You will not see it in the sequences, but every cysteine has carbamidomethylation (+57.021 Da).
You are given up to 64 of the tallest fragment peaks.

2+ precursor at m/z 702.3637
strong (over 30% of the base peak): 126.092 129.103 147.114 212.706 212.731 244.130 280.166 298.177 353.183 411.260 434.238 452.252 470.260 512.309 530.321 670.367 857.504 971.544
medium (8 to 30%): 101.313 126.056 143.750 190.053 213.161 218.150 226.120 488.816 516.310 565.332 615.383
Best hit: M(ox)DK(ac)NELVQK(ac)AK
Confidence in the match: leaning, 65%
Not ruled out: (ac)-M(ox)DKNELVQK(ac)AK - doubtful, 20%
Positional isomers that this scan does not fully resolve.
Measured neutral mass: 1402.713 Da
Labelled peaks (first sequence): 126.09 -> immonium K(ac)-NH3, 129.10 -> y1-H2O, 147.11 -> y1, 218.15 -> y2, 516.31 -> y4, 615.38 -> y5, 670.37 -> parent-CH4SO++, 857.50 -> y7, 971.54 -> y8

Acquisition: Species sampled: Mus musculus. Conditions of this sample: strain: 3T3-L1; material: differentiating adipocyte cells; extract: acetyl-lysine peptide immunoaffinity enrichment. Protein digestion was performed with trypsin. The spectra were recorded on Q Exactive HF.